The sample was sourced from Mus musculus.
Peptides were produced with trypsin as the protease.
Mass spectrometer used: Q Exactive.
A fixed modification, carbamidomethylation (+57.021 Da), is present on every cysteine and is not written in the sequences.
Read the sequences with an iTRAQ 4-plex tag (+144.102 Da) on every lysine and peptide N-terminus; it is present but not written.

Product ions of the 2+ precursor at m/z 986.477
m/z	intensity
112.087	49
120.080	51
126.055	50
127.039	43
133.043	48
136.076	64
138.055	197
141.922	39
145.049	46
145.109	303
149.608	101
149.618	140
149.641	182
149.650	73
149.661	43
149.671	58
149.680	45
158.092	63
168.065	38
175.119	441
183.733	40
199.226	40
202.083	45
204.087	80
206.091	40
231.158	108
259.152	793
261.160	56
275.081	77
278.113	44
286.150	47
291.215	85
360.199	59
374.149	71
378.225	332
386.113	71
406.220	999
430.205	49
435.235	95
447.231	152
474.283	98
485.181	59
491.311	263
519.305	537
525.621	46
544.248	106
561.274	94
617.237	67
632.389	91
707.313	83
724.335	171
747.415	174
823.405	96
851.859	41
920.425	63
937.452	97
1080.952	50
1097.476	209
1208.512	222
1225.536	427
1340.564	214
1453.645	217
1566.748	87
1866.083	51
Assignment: NFILDQCNVYNSGQR
Reliability: very high
Modifications: only the fixed ones; Formula: C81[13C]3H130N25[15N]O27S; Matched intensity: 78%; Source protein: Heterogeneous nuclear ribonucleoprotein U-like protein 2 (Hnrnpul2, Q00PI9); Protein's organism: Mus musculus; Precursor neutral mass: 1970.939 Da; Order not shown by the fragments: G13-Q14
Fragment annotation: imm. R-NH3 112.087, imm. F 120.080, imm. C(cam) 133.043, imm. Y 136.076, whole tag 145.109, y(1)-NH3 158.092, y(1) 175.119, int(NS) 202.083, a(1) 231.158, b(1) 259.152, int(FI) 261.160, int(CN) 275.081, int(YN) 278.113, y(2)-NH3 286.150, y(3) 360.199, int(CNV) 374.149, a(2) 378.225, b(2) 406.220, y(4)-NH3 430.205, y(4) 447.231, a(3) 491.311, b(3) 519.305, y(5)-NH3 544.248, y(5) 561.274, b(4) 632.389, y(6)-NH3 707.313, y(6) 724.335, b(5) 747.415, y(7) 823.405, y(8)-NH3 920.425, y(8) 937.452, y(9) 1097.476, y(10)-NH3 1208.512, y(10) 1225.536, y(11) 1340.564, y(12) 1453.645